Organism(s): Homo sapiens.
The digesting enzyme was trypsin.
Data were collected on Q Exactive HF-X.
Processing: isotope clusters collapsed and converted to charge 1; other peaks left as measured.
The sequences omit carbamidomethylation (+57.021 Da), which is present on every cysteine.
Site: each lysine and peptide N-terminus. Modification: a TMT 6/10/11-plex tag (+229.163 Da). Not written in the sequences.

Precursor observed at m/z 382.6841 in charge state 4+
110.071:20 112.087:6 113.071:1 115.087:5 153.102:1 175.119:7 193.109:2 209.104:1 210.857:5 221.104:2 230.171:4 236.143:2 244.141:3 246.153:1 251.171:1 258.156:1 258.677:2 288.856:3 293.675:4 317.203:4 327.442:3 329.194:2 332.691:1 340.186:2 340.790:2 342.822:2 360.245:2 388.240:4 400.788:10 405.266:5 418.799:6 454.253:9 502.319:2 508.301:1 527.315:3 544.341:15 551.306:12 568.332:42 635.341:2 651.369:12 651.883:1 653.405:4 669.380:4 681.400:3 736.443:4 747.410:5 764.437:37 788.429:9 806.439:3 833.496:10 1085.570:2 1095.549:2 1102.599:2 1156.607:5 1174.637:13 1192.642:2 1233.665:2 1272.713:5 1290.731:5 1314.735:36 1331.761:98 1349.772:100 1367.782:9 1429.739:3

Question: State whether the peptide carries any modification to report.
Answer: Yes, record phosphorylation on T5 and phosphorylation on S9.

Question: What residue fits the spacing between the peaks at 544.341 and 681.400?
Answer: It works out to 137.059, which fits histidine (H) (residue mass 137.059).

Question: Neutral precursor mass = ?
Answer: Evaluating 4 × (m/z − 1.00728) gives 1526.707 Da.

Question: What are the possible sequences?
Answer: {"SARHT[Phospho]PARS[Phospho]R": "99%"}

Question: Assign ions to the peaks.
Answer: [(110.071, "imm(H)"), (112.087, "imm(R-NH3)"), (175.119, "y1"), (230.171, "whole tag"), (236.143, "y4-H3PO4^2+"), (244.141, "y2-H3PO4"), (317.203, "b1"), (332.691, "b4-NH3^2+"), (360.245, "a2"), (388.240, "b2"), (527.315, "b3-NH3"), (544.341, "b3"), (568.332, "y5-H3PO4"), (653.405, "a4"), (681.400, "b4"), (764.437, "b5-H3PO4")]